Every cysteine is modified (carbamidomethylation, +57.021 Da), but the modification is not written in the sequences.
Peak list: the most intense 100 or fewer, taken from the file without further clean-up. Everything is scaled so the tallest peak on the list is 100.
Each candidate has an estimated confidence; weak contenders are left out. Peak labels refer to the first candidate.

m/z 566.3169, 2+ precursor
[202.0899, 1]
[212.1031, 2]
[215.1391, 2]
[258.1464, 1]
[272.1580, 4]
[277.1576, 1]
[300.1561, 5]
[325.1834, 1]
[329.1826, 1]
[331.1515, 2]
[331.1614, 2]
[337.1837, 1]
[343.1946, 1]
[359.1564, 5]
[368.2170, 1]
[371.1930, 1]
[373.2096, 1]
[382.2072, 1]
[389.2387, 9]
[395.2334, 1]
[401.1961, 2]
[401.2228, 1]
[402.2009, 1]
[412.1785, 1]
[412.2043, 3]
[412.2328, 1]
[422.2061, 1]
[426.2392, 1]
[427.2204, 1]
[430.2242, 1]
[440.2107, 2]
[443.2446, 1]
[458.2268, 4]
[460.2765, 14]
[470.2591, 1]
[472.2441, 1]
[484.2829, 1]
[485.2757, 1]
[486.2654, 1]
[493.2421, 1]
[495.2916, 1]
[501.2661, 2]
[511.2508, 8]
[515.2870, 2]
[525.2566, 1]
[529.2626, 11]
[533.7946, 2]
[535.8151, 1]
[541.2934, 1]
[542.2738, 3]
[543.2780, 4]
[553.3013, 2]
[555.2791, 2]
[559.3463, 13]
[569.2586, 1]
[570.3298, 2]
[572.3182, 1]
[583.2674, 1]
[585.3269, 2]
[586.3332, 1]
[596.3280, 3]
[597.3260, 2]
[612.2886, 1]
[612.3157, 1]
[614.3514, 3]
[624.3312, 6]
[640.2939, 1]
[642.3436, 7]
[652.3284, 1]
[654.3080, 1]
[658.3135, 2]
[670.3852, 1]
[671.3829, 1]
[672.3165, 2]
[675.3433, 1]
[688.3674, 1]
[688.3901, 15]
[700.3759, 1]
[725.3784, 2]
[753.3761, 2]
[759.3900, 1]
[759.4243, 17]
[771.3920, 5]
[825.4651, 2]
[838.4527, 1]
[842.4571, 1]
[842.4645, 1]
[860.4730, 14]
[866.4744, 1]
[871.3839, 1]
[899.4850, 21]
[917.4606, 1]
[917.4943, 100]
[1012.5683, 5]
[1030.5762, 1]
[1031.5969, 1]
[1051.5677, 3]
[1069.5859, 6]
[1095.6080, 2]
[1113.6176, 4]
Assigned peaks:
y(3): 389.2387
y(4): 460.2765
y(5): 559.3463
y(6): 688.3901
y(7): 759.4243
y(8): 860.4730
y(9): 917.4943
y(10): 1030.5762
b(2): 215.1391
b(3): 272.1580
b(4): 373.2096
y(2)-H2O: 258.1464
y(8)-H2O: 842.4645
y(9)-H2O: 899.4850
y(10)-H2O: 1012.5683
b(5)-H2O: 426.2392
b(6)-H2O: 555.2791
b(8)-H2O: 725.3784
internal-AEV: 300.1561
internal-GTAE: 359.1564
internal-AEVA: 371.1930
Leading candidate: TIGTAEVALEK
Certainty: confident
PTMs: none
Chemical formula: C49H86N12O18
Calculated monoisotopic mass: 1130.6183 Da
Mass error: +0.8 ppm
Bond coverage: 8 of 10
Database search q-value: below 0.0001
Source protein: Acyl-CoA dehydrogenase (CCNA_00726, A0A0H3C5E8)
Residues: 281-291
Taxon: Caulobacter vibrioides
Observed mass: 1130.619 Da

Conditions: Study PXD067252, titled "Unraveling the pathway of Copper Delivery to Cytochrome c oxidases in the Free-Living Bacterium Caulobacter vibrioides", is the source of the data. This one is from Caulobacter vibrioides NA1000. Sample details: strain: NA1000; material: whole cells. Proteolytic enzyme: trypsin. Spectrometer: timsTOF Pro.